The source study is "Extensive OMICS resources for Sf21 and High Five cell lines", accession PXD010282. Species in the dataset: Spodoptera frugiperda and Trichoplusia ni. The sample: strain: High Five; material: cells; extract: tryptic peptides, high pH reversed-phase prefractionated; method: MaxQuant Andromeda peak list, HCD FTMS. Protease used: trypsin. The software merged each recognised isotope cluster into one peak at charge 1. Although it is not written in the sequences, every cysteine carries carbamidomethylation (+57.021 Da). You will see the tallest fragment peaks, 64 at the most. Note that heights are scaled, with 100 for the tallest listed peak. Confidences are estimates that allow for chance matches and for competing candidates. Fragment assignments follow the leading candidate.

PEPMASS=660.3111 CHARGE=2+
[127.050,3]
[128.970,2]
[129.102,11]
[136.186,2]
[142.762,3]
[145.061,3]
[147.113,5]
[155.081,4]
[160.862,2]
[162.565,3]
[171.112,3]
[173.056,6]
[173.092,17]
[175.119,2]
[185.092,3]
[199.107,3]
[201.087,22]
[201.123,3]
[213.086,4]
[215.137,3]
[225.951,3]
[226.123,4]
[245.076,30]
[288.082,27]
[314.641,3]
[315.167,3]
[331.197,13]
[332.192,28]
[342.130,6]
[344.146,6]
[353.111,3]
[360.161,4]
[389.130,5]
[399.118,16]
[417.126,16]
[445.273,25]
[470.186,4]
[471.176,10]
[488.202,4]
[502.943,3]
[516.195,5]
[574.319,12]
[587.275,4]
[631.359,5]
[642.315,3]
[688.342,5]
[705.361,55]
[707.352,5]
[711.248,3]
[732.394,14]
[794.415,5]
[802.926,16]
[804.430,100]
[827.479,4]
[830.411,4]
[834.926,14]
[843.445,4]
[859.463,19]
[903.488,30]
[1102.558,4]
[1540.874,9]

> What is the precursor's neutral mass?
The expression (m/z − 1.00728) × 2 evaluates to 1318.608 Da.

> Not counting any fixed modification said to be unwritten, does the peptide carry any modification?
No modifications to list.

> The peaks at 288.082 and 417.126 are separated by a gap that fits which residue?
Difference 129.044, in line with glutamate (E) (residue mass 129.043).

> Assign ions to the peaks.
147.113: y1
332.192: y3
445.273: y4
574.319: y5
705.361: y6
804.430: y7
903.488: y8
173.056: b2
288.082: b3
417.126: b4
516.195: b5
129.102: y1-18
201.123: y2-17
315.167: y3-17
688.342: y6-17
399.118: b4-18
145.061: a2
389.130: a4
488.202: a5
245.076: internal DE
344.146: internal DEV
360.161: internal VME

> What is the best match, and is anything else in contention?
1) GDDEVVMELNAK (99%)